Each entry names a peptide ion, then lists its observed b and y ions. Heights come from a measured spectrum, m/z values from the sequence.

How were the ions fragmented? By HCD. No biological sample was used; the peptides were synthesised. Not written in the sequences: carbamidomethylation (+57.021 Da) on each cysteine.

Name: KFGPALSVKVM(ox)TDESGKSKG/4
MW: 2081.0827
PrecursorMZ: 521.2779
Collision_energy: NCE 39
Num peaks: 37
204.134 74 y2+
238.645 13 y5++
251.145 4 b5++
276.171 21 b2+
291.166 80 y3+
310.192 3 b9+++
333.192 44 b3+
346.682 5 y7++
351.203 10 b7++
419.261 24 y4+
428.215 5 y12+++
430.245 12 b4+
454.720 6 y9++
476.283 47 y5+
501.282 100 b5+
514.319 12 b10++
528.237 7 y10++
563.315 69 y6+
577.772 6 y11++
583.973 8 y17+++
587.836 4 b11++
614.366 27 b6+
641.819 29 y12++
691.353 12 y13++
692.357 40 y7+
695.874 10 b13++
701.398 12 b7+
734.869 28 y14++
760.395 6 b14++
791.411 13 y15++
800.466 16 b8+
807.384 21 y8+
826.930 11 y16++
908.432 20 y9+
1055.467 15 y10+
1154.536 15 y11+
1282.631 5 y12+

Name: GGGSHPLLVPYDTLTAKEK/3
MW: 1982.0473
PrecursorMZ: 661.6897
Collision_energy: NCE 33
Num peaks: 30
147.113 8 y1+
276.155 8 y2+
360.195 4 b8++
395.737 9 y7++
396.163 19 b5+
404.250 9 y3+
409.730 4 b9++
453.251 2 y8++
458.256 7 b10++
475.287 13 y4+
493.215 2 b6+
534.782 3 y9++
576.335 33 y5+
583.309 43 y10++
597.301 1 b12++
606.299 20 b7+
632.843 1 y11++
647.825 2 b13++
689.419 12 y6+
704.367 2 b14++
719.383 77 b8+
790.467 35 y7+
818.452 100 b9+
905.494 38 y8+
906.499 15 y16++
1068.557 19 y9+
1078.568 3 b11+
1165.610 34 y10+
1193.595 3 b12+
1294.643 2 b13+

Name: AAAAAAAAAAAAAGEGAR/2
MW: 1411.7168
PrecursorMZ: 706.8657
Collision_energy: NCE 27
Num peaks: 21
175.119 27 y1+
214.119 36 b3+
285.156 57 b4+
303.178 15 y3+
356.193 72 b5+
427.230 96 b6+
489.242 37 y5+
498.267 93 b7+
560.279 46 y6+
569.304 57 b8+
631.316 76 y7+
640.341 66 b9+
702.353 78 y8+
711.378 37 b10+
773.390 89 y9+
782.416 23 b11+
844.427 100 y10+
915.464 94 y11+
986.501 72 y12+
1057.538 72 y13+
1128.576 40 y14+

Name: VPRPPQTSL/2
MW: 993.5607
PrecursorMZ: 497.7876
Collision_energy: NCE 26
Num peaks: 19
132.102 21 y1+
197.128 7 b2+
219.134 64 y2+
225.645 1 b4++
320.182 22 y3+
338.200 28 b6++
353.230 33 b3+
388.724 40 b7++
432.240 44 b8++
448.253 100 y8++
450.282 3 b4+
545.293 2 y5+
547.335 1 b5+
642.346 45 y6+
675.394 73 b6+
776.441 58 b7+
798.447 19 y7+
863.473 24 b8+
895.500 38 y8+

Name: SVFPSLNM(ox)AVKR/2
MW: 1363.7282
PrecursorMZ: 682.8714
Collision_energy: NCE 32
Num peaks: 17
175.119 27 y1+
187.108 37 b2+
303.214 5 y2+
334.176 5 b3+
367.703 2 y6++
402.282 4 y3+
424.245 3 y7++
467.761 8 y8++
473.319 5 y4+
516.287 100 y9++
589.821 43 y10++
620.355 6 y5+
734.398 16 y6+
847.482 7 y7+
934.514 22 y8+
1031.567 69 y9+
1178.635 8 y10+

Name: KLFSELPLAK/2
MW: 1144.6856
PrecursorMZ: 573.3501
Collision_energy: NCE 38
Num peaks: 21
147.113 18 y1+
218.150 38 y2+
242.186 8 b2+
303.168 1 b5++
331.234 7 y3+
359.710 1 b6++
389.255 4 b3+
408.237 1 b7++
428.287 100 y4+
476.287 1 b4+
500.297 1 b9++
541.371 11 y5+
605.329 6 b5+
670.413 3 y6+
718.413 18 b6+
757.445 11 y7+
815.466 2 b7+
904.514 19 y8+
928.550 2 b8+
999.587 1 b9+
1017.598 7 y9+

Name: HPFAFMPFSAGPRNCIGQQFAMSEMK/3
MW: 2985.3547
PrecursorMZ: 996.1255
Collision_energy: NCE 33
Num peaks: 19
147.113 16 y1+
235.119 100 b2+
278.153 29 y2+
407.196 7 y3+
494.228 25 y4+
600.293 4 b5+
625.268 14 y5+
696.305 10 y6+
722.353 12 b13++
731.333 5 b6+
843.374 9 y7+
850.389 10 y14++
1008.472 7 b18++
1072.501 8 b19++
1128.522 18 y20++
1156.513 5 y10+
1181.554 5 b21++
1267.576 4 y22++
1376.629 7 y24++

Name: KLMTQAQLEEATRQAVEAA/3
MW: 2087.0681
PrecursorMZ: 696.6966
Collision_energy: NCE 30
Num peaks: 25
161.092 51 y2+
242.186 4 b2+
290.135 9 y3+
337.189 4 b6++
373.227 9 b3+
389.203 4 y4+
401.218 9 b7++
457.760 4 b8++
522.281 5 b9++
586.803 4 b10++
602.333 12 b5+
673.370 22 b6+
744.400 16 y7+
750.896 18 b13++
801.429 22 b7+
814.925 21 b14++
845.448 6 y8+
850.443 84 b15++
899.978 62 b16++
914.513 11 b8+
916.485 8 y9+
964.499 100 b17++
1045.527 8 y10+
1172.598 6 b10+
1174.570 9 y11+

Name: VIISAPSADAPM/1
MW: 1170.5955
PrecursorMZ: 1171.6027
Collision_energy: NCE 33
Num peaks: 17
150.058 1 y1+
213.160 98 b2+
247.111 100 y2+
318.148 17 y3+
326.244 24 b3+
413.276 16 b4+
433.175 1 y4+
484.313 10 b5+
504.212 1 y5+
581.366 2 b6+
591.244 1 y6+
668.398 1 b7+
688.297 38 y7+
739.435 1 b8+
759.334 5 y8+
854.462 1 b9+
925.499 1 b10+

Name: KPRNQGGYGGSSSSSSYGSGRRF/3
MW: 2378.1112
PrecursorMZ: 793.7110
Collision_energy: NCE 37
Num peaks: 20
322.187 18 y2+
421.717 12 y7++
451.236 19 b8++
465.233 15 y8++
479.746 16 b9++
508.257 18 b10++
508.749 24 y9++
551.773 27 b11++
552.265 20 y10++
595.289 23 b12++
595.781 24 y11++
638.805 22 b13++
639.297 14 y12++
682.813 17 y13++
739.835 23 y15++
878.388 27 y18++
901.464 15 b8+
942.417 22 y19++
999.438 100 y20++
1015.507 20 b10+